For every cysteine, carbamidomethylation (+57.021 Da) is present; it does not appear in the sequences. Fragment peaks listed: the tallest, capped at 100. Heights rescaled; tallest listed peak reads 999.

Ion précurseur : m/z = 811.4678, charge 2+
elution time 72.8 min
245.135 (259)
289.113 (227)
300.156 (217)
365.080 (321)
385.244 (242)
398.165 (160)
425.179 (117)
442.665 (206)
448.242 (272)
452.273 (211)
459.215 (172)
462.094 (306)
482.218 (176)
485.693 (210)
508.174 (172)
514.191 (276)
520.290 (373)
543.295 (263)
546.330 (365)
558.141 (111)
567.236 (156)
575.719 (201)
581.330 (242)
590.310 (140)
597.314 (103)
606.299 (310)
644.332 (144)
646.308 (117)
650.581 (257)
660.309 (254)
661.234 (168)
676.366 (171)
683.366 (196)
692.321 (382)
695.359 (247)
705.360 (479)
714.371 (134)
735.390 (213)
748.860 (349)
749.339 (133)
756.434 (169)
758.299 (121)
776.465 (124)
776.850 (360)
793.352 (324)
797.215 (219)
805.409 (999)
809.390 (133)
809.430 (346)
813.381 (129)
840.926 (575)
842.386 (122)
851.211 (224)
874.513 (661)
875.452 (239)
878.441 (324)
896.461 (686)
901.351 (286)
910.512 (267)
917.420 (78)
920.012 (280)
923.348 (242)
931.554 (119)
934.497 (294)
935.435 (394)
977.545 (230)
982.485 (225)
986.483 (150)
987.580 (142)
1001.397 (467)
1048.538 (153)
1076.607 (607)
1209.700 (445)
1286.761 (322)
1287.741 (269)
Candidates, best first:
- ELGLPVRPDVPLIGF [55%]
Measured neutral mass: 1620.921 Da
Identified fragments: y_5 546.33, y_11 1209.70, b_3 300.16, b_9 977.55, b_10 1076.61, b_12 1286.76

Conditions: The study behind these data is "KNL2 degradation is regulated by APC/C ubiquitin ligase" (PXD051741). Taxonomy: Arabidopsis thaliana. Recorded for this sample: extract: IgG bead affinity purification, in-gel tryptic digest. Proteins were digested with trypsin. Acquisition instrument: maXis.